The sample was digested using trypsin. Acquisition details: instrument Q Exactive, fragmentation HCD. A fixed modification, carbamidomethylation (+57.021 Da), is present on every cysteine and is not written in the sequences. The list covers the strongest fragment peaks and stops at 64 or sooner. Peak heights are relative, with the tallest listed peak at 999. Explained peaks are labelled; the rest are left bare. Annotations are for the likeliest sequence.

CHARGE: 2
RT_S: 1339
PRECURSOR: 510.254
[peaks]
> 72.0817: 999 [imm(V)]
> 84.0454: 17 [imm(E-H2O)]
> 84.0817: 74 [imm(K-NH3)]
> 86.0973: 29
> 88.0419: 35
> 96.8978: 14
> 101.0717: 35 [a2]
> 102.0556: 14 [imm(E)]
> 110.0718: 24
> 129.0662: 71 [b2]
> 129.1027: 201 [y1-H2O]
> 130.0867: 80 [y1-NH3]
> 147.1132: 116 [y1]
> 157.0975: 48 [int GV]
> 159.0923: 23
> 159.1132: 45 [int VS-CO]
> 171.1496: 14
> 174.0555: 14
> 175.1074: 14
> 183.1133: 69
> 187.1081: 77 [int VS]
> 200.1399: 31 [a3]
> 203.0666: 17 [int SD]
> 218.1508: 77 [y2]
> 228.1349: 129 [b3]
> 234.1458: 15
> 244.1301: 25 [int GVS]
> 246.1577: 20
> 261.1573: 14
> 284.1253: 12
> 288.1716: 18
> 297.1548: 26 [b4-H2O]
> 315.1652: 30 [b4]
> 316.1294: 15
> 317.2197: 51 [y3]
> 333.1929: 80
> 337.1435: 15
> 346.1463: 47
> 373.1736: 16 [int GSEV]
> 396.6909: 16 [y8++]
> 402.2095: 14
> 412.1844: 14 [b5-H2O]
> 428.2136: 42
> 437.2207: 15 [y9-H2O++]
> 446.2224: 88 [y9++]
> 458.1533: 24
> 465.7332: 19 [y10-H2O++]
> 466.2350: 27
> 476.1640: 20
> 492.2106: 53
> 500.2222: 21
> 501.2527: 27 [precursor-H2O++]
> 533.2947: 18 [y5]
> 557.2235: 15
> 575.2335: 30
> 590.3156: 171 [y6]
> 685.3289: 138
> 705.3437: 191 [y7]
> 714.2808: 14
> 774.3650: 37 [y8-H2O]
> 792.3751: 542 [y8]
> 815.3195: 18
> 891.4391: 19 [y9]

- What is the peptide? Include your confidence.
  AGVSDGSEVAK
Confidence: 99%

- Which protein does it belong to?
  Adenosine 5'-monophosphoramidase HINT2 (Hint2, Q9D0S9), residues 32 to 42.

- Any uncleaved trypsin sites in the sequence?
  It has none.